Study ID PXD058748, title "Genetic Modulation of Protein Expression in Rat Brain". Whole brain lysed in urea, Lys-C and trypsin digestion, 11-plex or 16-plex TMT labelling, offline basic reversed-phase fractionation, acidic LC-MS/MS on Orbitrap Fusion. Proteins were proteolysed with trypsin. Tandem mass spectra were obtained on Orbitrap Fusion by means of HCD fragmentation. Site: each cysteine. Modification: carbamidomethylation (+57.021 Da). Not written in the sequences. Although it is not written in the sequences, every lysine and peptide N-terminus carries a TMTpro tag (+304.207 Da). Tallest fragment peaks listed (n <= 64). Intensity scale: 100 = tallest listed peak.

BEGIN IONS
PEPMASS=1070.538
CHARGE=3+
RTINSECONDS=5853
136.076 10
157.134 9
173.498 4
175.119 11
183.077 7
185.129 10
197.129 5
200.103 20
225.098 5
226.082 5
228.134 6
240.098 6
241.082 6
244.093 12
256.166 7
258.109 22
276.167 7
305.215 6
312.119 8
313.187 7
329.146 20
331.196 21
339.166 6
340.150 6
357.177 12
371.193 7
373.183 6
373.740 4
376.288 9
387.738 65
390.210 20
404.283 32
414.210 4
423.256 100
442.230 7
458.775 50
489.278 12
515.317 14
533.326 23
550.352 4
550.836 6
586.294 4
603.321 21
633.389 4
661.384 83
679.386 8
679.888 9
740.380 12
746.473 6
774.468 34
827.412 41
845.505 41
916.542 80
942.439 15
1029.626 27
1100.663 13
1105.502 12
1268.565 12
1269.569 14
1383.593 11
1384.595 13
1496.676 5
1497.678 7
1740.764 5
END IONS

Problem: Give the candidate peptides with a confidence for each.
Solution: {"VEQIAAIAQELNELDYYDSHNVNTR": 0.99}

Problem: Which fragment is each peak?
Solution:
* 661.384 = b3
* 916.542 = b6
* 845.505 = b5
* 827.412 = y7
* 774.468 = b4
* 404.283 = b1
* 1029.626 = b7
* 533.326 = b2
* 258.109 = EQ internal
* 603.321 = y5
* 329.146 = AQE internal
* 390.210 = y3
* 200.103 = AQ internal
* 942.439 = y8
* 1269.569 = y10 M+1
* 515.317 = b2-H2O
* 1100.663 = b8
* 1384.595 = y11 M+1
* 244.093 = NE internal
* 489.278 = y4
* 357.177 = ELN internal
* 1268.565 = y10
* 1105.502 = y9
* 740.380 = y6
* 1383.593 = y11
* 175.119 = y1
* 136.076 = Y immonium
* 185.129 = IA internal
* 376.288 = a1
* 157.134 = IA-CO internal
* 276.167 = y2
* 256.166 = IAA internal
* 1497.678 = y12 M+1
* 313.187 = QIA internal
* 371.193 = EQI internal
* 442.230 = EQIA internal
* 305.215 = whole tag
* 228.134 = LN internal
* 240.098 = EQ-H2O internal
* 746.473 = a4
* 373.183 = y3-NH3
* 339.166 = ELN-H2O internal
* 226.082 = NE-H2O internal
* 225.098 = SH internal
* 1496.676 = y12
* 633.389 = a3
* 586.294 = y5-NH3
* 414.210 = y7++

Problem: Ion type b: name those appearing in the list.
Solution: b1, b2, b3, b4, b5, b6, b7 and b8.

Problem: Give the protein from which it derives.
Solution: Alpha-actinin-4 (Actn4, Q9QXQ0), residues 470 to 494; number of other genes with the same peptide: 3.